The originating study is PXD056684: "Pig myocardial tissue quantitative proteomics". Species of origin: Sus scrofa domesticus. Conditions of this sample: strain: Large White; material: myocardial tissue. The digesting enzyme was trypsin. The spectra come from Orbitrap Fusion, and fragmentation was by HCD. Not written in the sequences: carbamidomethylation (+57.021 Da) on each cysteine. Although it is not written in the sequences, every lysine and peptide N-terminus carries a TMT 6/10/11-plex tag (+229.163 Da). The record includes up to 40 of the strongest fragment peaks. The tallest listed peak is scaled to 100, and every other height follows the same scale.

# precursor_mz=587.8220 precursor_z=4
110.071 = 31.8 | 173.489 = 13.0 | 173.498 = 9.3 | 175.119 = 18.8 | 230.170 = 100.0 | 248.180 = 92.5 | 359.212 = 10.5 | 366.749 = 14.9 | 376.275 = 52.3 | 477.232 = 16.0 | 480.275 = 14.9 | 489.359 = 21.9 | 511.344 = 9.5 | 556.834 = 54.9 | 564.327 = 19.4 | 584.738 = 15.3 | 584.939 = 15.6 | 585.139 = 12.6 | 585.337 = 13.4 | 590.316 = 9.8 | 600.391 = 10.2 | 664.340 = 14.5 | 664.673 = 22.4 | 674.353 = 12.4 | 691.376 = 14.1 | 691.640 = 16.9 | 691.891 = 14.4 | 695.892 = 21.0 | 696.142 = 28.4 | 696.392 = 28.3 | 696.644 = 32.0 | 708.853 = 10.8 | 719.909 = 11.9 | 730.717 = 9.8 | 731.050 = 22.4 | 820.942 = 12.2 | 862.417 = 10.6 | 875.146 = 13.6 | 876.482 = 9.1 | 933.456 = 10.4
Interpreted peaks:
376.275 → y1+ +K
366.749 → y4++ +SLR
477.232 → b2+ +SC
590.316 → b3+ +L
708.853 → b10++
820.942 → y12-NH3++
230.170 → intact tag
Best match: SCLTPVRDEEAESLRK
Reliability: good, 90%
Chemical formula: C93[13C]8H172N26[15N]2O33S
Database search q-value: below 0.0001
Order not shown by the fragments: S1-C2, T4-E10, A11-E12, S13-R15